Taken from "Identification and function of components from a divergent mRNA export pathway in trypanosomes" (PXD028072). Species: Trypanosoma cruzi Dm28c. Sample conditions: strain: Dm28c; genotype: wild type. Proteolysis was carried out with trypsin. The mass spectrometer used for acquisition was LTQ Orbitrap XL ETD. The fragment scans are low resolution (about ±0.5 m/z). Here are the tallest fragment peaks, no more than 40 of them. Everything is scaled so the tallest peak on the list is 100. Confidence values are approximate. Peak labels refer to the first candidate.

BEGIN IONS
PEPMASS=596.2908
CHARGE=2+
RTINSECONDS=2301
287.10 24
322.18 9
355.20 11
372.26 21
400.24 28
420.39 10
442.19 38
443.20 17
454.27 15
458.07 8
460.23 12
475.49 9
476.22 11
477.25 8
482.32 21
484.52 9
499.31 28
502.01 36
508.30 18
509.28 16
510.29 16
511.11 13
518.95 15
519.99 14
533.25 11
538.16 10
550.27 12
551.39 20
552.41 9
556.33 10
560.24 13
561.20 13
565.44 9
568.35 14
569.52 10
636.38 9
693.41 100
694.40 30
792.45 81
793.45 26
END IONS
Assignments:
287.10  b3+
322.18  y2+
372.26  a4+
400.24  b4+
499.31  b5+
508.30  y4+
556.33  b6+
636.38  y5+
693.41  y6+
694.40  y6+ isotope
792.45  y7+
793.45  y7+ isotope
Peptide call: DGNIVGQGEFR [secure, 99%]
Mods: none
Theoretical neutral mass: 1190.5680 Da
Precursor error: -0.8 ppm
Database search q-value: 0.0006
Taxon: Trypanosoma cruzi
Observed mass: 1190.567 Da